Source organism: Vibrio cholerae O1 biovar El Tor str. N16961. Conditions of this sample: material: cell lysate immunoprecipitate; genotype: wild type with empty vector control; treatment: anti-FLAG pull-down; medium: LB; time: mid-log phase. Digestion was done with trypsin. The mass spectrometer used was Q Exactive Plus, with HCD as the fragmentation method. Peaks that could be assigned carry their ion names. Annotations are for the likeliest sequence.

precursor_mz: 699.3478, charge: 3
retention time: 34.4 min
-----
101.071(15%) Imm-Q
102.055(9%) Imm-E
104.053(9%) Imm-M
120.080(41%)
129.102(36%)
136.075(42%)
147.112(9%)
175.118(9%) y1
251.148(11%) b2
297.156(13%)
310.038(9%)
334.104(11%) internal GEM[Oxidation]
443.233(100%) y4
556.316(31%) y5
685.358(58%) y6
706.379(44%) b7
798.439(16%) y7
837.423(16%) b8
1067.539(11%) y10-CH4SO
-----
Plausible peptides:
1. IHGLADVMQGEM[Oxidation]IELPGNR [85%]
Calculated monoisotopic mass: 2095.0190 Da | Precursor error: +1.2 ppm | Share of listed intensity explained: 69% | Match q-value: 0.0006 | Measured neutral mass: 2095.022 Da | Order not shown by the fragments: I1-H2, G3-V7, Q9-M12, P16-N18